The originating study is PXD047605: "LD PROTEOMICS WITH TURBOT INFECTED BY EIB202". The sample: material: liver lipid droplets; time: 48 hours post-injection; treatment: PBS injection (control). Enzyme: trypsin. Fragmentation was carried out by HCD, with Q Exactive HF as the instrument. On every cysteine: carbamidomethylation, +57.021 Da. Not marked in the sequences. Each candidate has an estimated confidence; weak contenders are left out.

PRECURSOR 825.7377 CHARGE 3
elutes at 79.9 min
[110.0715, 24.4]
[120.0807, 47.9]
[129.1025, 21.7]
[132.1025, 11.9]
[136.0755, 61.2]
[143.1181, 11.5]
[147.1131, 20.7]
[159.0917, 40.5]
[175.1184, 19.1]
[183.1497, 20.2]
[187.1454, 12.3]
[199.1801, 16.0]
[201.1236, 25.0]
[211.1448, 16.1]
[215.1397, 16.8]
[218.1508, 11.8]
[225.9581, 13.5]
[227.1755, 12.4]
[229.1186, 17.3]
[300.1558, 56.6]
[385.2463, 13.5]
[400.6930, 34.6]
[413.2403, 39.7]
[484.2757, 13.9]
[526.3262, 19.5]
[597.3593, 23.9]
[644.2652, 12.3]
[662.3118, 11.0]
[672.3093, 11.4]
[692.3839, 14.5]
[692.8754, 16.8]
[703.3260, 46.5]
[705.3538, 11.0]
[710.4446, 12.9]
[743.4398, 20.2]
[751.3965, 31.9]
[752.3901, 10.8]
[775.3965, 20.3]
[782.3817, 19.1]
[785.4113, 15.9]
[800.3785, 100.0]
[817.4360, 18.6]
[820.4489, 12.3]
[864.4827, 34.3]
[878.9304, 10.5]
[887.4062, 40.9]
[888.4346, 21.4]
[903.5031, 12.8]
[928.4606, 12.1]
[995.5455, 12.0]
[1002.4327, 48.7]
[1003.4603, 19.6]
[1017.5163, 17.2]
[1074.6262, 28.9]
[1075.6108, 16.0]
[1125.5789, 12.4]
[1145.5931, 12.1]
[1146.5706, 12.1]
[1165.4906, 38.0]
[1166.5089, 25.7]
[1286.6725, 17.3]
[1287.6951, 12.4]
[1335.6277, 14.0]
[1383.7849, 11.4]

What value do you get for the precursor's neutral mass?
By the relation M = (m/z − 1.00728) × 3, M is 2474.191 Da.

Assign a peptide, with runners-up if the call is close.
ADLLIALSDVEGLYDSPPGTDDAK
Match confidence: 90%

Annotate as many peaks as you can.
| m/z | ion |
|---|---|
| 800.3785 | y8 |
| 136.0755 | Imm-Y |
| 300.1558 | b3 |
| 1002.4327 | y10 |
| 703.3260 | y7 |
| 887.4062 | y9 |
| 413.2403 | b4 |
| 1165.4906 | y11 |
| 400.6930 | y8^2+ |
| 201.1236 | y2-NH3 |
| 597.3593 | b6 |
| 129.1025 | y1-H2O |
| 147.1131 | y1 |
| 526.3262 | b5 |
| 229.1186 | DL internal |
| 199.1801 | LL-CO internal |
| 385.2463 | a4 |
| 710.4446 | b7 |
| 227.1755 | LL internal |
| 218.1508 | y2 |